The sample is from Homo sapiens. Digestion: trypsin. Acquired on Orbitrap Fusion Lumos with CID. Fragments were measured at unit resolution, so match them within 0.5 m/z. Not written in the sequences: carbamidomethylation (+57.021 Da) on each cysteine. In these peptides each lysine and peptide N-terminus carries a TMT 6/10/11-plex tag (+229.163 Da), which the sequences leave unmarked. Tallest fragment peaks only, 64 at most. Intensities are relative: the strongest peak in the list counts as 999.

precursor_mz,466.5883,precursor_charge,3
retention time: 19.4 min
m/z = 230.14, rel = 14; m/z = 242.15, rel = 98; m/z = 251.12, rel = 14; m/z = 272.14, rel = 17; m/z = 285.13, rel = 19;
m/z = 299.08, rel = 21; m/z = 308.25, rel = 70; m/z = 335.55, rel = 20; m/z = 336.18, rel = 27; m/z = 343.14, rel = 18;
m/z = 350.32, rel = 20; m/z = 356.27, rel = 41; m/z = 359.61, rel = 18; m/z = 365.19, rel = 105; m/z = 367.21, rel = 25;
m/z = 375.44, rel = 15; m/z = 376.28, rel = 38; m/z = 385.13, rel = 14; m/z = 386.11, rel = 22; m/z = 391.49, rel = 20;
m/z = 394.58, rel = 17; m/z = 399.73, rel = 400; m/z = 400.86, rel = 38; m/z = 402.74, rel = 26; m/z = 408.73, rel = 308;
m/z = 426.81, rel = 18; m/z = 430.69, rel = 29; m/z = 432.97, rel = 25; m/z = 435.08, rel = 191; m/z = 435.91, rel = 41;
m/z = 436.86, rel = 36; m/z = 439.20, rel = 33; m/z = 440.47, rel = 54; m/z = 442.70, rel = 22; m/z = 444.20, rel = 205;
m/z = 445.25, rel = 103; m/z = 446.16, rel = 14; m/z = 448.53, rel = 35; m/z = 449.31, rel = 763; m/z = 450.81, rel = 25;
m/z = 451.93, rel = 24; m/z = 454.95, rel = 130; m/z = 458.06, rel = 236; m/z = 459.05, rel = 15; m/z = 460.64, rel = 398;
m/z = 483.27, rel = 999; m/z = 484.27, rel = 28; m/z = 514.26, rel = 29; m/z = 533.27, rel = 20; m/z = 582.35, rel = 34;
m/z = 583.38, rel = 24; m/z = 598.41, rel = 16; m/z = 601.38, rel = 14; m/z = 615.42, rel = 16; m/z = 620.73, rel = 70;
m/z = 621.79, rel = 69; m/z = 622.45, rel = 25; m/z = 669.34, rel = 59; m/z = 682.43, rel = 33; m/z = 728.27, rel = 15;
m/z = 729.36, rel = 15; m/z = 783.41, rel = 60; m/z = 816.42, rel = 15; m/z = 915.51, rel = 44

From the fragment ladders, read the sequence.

At charge 3+, a precursor m/z of 466.5883 gives a neutral mass of 1396.743 Da.

Start at 19.018 (water plus a proton) and follow the y series from the C-terminus:
y ion 386.11: +367.09 = a gap of unknown composition
y ion 483.27: +97.16 = P
y ion 582.35: +99.08 = V
y ion 669.34: +86.99 = S
y ion 783.41: +114.07 = N
How far from the last y ion to MH+? 614.34 = a gap of unknown composition

b ladder (N-terminus first), start = proton (1.007):
b1 367.21: +366.20 = H with the terminal +229.16
b2 514.26: +147.05 = F
b ion 915.51: +401.25 = a gap of unknown composition

Between the cleavages of b 514.26 and y 783.41, by the precursor mass: 101.09 = T

These singly charged ions give only part of the sequence: HFTNSVP<gap 367.09>.

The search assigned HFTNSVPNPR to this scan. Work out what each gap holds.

367.09 Da is NPR, whose residues add up to 367.197.
Total: 1396.741 Da calculated, 1396.743 Da from the precursor.

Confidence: 0.99
Interpreted peaks: 386.11 = y3, 483.27 = y4, 242.15 = y4^2, 582.35 = y5, 669.34 = y6, 783.41 = y7, 442.70 = y8^2, 367.21 = b1, 514.26 = b2, 365.19 = b4^2, 408.73 = b5^2, 915.51 = b6, 458.06 = b6^2, 399.73 = b5-H2O^2, 449.31 = b6-H2O^2, 460.64 = precursor-H2O^3, 484.27 = y4+i